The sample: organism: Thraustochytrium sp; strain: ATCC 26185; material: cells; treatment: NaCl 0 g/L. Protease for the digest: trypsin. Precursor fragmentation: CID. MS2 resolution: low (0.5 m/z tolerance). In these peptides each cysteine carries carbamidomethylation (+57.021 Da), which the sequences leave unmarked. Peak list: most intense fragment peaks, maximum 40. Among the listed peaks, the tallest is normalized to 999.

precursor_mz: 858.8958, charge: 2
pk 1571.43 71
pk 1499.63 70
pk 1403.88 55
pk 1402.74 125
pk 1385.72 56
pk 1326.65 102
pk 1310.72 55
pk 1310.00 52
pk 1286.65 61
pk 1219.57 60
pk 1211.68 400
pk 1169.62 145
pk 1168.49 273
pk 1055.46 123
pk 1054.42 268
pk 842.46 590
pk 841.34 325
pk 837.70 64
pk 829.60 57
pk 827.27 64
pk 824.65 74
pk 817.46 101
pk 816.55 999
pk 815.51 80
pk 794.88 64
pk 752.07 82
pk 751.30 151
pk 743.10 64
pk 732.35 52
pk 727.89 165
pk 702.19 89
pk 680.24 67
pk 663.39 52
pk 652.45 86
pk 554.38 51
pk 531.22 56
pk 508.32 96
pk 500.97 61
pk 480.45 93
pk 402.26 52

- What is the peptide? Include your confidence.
  SQVSM[+15.9949]NPYNTVFDAK
Confidence: secure

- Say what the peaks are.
  480.45 → y4
680.24 → y6
1054.42 → y9
1168.49 → y10
1402.74 → y12
702.19 → y12^2
751.30 → y13^2
815.51 → y14^2
402.26 → b4
1499.63 → b13
1385.72 → y12-17
531.22 → b5-18
1219.57 → b11-18
732.35 → a7
1055.46 → y9+i
1169.62 → y10+i
1403.88 → y12+i

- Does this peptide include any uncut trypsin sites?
  None present.